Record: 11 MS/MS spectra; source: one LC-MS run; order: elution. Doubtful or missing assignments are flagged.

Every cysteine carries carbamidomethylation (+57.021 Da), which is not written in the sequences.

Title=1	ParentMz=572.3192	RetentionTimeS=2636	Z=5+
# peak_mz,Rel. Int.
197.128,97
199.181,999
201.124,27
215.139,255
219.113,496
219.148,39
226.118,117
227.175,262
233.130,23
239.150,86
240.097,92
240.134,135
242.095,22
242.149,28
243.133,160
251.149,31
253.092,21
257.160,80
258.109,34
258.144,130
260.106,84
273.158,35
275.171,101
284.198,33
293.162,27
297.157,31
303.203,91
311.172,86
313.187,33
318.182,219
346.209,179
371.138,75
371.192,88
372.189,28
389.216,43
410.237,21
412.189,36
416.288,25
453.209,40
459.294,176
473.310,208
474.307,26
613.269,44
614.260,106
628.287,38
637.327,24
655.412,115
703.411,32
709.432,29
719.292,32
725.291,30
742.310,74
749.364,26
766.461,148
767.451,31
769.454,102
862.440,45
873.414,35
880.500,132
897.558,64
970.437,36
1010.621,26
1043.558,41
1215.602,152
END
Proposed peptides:
1. LILEQMQKDPQALSDHLKNPVIAQK	90%
Elemental formula: C126H213N35O38S | Calculated mass: 2856.5531 Da
Identified fragments:
ion	m/z
a2+	199.181
b2+	227.175
y2-H2O+	257.160
y2-NH3+	258.144
y2+	275.171
internal VIA	284.198
internal PQA	297.157
internal NPV	311.172
internal QAL	313.187
y3+	346.209
internal LEQ	371.192
internal QKD	372.189
internal PQAL	410.237
internal LSDH	453.209
y4+	459.294
y6+	655.412
y14++	767.451
y7+	769.454
y8+	897.558
y9+	1010.621

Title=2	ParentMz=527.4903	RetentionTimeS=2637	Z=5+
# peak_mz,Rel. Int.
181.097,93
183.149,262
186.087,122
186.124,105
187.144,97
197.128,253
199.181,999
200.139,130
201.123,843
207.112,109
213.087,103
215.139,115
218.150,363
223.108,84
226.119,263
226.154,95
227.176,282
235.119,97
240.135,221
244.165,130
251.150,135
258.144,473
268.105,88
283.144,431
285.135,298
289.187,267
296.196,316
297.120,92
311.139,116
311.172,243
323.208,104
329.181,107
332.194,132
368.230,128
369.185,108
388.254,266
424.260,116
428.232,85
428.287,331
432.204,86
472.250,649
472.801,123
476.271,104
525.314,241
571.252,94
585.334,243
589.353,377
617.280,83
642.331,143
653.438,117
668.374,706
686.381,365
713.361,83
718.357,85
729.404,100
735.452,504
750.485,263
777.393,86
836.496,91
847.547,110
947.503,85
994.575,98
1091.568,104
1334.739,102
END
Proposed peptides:
1. LLSLGAQANFFHPDKGTTPLHVAAK	90%
Elemental formula: C121H189N33O33 | Calculated mass: 2632.4126 Da
Identified fragments:
ion	m/z
a2+	199.181
y2-H2O+	200.139
y2-NH3+	201.123
y2+	218.150
b2+	227.176
internal SLG-H2O	240.135
internal SLG	258.144
y3+	289.187
b3-H2O+	296.196
internal SLGA	329.181
y10+++	332.194
y7++	368.230
y4+	388.254
internal FFH	432.204
y5+	525.314
y7+	735.452
y8+	836.496
y10+	994.575
y13+	1334.739

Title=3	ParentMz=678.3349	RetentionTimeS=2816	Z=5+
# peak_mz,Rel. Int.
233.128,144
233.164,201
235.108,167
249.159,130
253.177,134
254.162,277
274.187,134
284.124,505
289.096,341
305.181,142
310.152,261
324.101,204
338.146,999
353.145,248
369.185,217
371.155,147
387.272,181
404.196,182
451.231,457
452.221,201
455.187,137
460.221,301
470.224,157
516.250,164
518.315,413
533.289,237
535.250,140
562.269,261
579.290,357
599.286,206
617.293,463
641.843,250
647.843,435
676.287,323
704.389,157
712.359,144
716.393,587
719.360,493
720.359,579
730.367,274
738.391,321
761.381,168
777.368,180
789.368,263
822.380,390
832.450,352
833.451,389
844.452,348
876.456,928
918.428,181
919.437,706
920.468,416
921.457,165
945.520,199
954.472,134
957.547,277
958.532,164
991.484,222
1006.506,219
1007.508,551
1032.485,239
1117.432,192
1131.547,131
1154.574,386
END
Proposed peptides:
1. SLPEGSVFIYCQVGERPYWKDPNNEFKK	60%
Identified fragments:
ion	m/z
y17+++	712.359
y6-H2O+	761.381
y7+	876.456
y15++	954.472
y8+	991.484

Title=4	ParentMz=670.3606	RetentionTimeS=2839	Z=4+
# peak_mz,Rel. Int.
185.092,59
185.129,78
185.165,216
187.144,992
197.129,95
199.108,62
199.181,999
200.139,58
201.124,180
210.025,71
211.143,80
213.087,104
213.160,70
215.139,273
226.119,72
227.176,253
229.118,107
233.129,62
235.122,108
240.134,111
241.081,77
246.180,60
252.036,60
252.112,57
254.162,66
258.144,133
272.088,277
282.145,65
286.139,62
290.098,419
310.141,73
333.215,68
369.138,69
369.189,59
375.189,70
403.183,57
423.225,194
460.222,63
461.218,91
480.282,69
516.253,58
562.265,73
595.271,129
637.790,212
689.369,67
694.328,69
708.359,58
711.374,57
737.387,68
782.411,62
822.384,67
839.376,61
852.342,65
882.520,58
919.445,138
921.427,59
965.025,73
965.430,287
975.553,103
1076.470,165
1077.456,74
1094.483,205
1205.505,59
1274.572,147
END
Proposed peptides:
1. TLVDSPHNVEVLQRDPTSPLFSVK	90%
Elemental formula: C119H192N32O38 | Calculated mass: 2677.4075 Da
Identified fragments:
ion	m/z
a2+	187.144
b2-H2O+	197.129
b2+	215.139
y2+	246.180
internal PTS	286.139
y3+	333.215
internal RDP	369.189
y4+	480.282
y18+++	689.369
b13-NH3++	708.359
y17++	965.025
y9+	975.553

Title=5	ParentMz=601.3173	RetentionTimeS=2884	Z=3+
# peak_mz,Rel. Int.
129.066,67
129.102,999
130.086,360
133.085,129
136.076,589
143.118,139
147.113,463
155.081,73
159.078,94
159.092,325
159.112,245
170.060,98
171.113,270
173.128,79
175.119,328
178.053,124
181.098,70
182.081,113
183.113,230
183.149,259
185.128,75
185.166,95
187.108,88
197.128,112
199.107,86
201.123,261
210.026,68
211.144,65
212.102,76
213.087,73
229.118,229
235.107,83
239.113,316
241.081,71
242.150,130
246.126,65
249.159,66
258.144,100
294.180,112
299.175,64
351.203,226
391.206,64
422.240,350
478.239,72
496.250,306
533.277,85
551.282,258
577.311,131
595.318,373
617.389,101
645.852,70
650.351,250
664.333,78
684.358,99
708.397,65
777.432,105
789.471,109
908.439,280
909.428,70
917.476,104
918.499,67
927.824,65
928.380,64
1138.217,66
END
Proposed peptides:
1. THTGVVLSVEEVEAGFK	99%
Elemental formula: C80H128N20O27 | Calculated mass: 1800.9258 Da
Identified fragments:
ion	m/z
y1-H2O+	129.102
y1-NH3+	130.086
y1+	147.113
b2+	239.113
internal TGV	258.144
y2+	294.180
y3+	351.203
y4+	422.240
b5-H2O+	478.239
b5+	496.250
y5-H2O+	533.277
y5+	551.282
b6-H2O+	577.311
b6+	595.318
y6+	650.351
b7+	708.397
b8-H2O+	777.432
y8+	908.439

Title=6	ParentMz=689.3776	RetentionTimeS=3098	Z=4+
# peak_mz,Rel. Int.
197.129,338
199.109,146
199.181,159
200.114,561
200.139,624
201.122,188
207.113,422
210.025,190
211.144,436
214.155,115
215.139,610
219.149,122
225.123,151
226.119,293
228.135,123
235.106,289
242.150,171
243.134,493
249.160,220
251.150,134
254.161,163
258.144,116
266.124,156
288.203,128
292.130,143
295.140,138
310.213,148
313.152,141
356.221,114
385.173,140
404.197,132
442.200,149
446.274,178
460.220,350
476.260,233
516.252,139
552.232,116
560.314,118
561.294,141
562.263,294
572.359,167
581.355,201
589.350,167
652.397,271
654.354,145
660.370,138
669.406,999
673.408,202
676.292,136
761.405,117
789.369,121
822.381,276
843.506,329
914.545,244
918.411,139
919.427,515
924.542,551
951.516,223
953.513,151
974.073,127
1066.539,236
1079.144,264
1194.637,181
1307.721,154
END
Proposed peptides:
1. NIPTNELVEKVDIAGPGFINVHLHK	60%
Identified fragments:
ion	m/z
a2+	200.139
b2+	228.135
b10-NH3++	561.294

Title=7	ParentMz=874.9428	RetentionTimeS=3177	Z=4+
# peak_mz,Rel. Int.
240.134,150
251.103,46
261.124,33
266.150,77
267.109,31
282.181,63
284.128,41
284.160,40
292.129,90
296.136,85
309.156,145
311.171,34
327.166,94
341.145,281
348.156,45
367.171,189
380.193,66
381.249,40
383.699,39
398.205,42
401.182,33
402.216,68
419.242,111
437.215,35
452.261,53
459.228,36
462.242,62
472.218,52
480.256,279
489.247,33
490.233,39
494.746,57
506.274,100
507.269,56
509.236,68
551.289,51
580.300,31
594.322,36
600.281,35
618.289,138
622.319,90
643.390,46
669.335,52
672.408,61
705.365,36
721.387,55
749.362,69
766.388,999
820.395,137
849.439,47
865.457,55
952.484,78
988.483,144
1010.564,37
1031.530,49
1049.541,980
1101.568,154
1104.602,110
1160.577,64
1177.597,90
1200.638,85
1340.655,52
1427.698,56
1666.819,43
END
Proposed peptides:
1. ASHALPQDPAIVQSSLGSAPAASYQPSVPYSPFR	99%
Elemental formula: C157H238N42O49 | Calculated mass: 3495.7423 Da
Identified fragments:
ion	m/z
internal APA	240.134
internal SY	251.103
internal PY	261.124
internal PSV-H2O	266.150
internal ALP	282.181
internal PSV	284.160
internal YQ	292.129
b3+	296.136
internal APAA	311.171
internal SAPA	327.166
internal PQD	341.145
internal PYS	348.156
b4+	367.171
internal PAIV	381.249
y6++	383.699
y3-NH3+	402.216
y3+	419.242
a5+	452.261
b9++	459.228
b5-H2O+	462.242
b5+	480.256
y4-NH3+	489.247
internal PAASY	490.233
b10++	494.746
y4+	506.274
internal PQDPA	509.236
b11++	551.289
y10-H2O++	580.300
internal PAASYQ	618.289
internal PQDPAI	622.319
y5+	669.335
b7+	705.365
y6-NH3+	749.362
y6+	766.388
b8+	820.395
y7+	865.457
y8+	952.484
b10+	988.483
y9-H2O+	1031.530
y9+	1049.541
b11+	1101.568
b24++	1160.577
y10+	1177.597
b12+	1200.638
y11+	1340.655
y12+	1427.698
y15+	1666.819

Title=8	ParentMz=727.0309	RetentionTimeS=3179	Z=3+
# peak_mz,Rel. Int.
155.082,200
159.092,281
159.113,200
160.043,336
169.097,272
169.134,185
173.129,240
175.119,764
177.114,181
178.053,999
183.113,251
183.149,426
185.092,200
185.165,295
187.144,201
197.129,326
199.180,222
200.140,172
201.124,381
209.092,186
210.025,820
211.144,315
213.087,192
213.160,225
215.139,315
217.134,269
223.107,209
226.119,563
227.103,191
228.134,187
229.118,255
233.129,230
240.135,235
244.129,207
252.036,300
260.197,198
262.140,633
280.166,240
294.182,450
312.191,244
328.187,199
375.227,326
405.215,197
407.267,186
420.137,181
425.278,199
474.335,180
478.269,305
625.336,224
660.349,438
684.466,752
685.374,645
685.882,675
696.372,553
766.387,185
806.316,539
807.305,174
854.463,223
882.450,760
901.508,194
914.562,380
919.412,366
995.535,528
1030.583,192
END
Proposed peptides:
1. KCCVEELCSVTEPLTLLK	90%
Elemental formula: C92H159N23O31S3 | Calculated mass: 2178.0734 Da
Identified fragments:
ion	m/z
y3++	187.144
y2+	260.197
y4+	474.335
y6+	684.466
b6+	806.316
y8+	914.562
b7+	919.412

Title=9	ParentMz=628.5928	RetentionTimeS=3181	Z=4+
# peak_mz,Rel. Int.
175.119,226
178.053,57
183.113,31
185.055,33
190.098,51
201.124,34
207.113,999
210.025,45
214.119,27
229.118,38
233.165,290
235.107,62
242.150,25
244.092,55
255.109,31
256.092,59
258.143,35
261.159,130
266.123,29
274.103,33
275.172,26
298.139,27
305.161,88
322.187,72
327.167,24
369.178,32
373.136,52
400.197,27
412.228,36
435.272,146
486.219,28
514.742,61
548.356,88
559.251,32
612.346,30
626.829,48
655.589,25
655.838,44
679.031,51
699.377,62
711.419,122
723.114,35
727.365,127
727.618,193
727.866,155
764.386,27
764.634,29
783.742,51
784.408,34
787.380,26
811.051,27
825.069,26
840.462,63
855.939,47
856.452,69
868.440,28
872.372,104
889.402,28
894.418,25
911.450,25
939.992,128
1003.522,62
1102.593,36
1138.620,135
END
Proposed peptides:
1. LFLDSALNEELKPGTALSSLHQK	90%
Elemental formula: C112H183N29O36 | Calculated mass: 2510.3381 Da | Organism: Xenopus laevis
Identified fragments:
ion	m/z
a2+	233.165
y2-NH3+	258.143
b2+	261.159
y2+	275.172
y3+	412.228
y5+	612.346
y6+	699.377
b8-H2O+	856.452
y11+	1138.620

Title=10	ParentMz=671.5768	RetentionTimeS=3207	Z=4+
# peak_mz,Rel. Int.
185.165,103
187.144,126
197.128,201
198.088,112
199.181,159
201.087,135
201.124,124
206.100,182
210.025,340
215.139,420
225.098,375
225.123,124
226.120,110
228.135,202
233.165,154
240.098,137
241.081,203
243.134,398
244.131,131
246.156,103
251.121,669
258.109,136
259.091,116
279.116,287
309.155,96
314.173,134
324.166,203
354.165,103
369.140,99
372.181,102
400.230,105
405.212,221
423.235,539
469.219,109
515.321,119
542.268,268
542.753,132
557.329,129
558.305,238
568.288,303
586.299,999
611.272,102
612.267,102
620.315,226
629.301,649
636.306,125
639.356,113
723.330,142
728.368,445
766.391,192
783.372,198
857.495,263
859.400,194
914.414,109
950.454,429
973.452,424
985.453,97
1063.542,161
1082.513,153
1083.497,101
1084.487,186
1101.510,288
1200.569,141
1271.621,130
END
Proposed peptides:
1. HSVVYPTQEELEAVQNMVSHTER	99%
Elemental formula: C114H179N33O40S | Calculated mass: 2682.2708 Da
Identified fragments:
ion	m/z
internal EA	201.087
internal EL-CO	215.139
b2+	225.098
internal EL-H2O	225.123
internal VQ	228.135
internal QE-H2O	240.098
internal EE-H2O	241.081
internal EL	243.134
internal QE	258.109
internal EE	259.091
internal LEA	314.173
b3+	324.166
y3+	405.212
b4+	423.235
y4+	542.268
a5+	558.305
b5-H2O+	568.288
b5+	586.299
y5-NH3+	612.267
y5+	629.301
y11++	636.306
y6+	728.368
b7-H2O+	766.391
b14-NH3++	783.372
y16++	950.454
y8+	973.452
y9-H2O+	1083.497
y9-NH3+	1084.487
y9+	1101.510
y10+	1200.569
y11+	1271.621

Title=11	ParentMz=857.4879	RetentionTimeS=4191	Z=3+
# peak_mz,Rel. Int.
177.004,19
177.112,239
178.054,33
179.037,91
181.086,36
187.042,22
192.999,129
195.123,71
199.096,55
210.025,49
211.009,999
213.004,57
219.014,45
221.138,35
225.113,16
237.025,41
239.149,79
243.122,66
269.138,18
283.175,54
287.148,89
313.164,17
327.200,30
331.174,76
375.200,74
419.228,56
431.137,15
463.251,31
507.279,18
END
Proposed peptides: unidentified

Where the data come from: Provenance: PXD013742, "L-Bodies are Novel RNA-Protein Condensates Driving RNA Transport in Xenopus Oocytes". Taxonomy: Xenopus laevis. The study isolates L-bodies, RNA-protein condensates involved in RNA localization in Xenopus oocytes, and characterizes their proteome. Cross-linked stage II oocyte lysate was separated by size-exclusion chromatography, and void-volume fraction pools were immunoprecipitated with antibodies against an hnRNP protein or Staufen, or with control IgG, for LC-MS/MS. The sample: material: oocyte lysate, cross-linked, size-exclusion void-volume fractions; time: stage II oocyte. Digestion of the proteins employed trypsin. What were the spectra measured on? Q Exactive.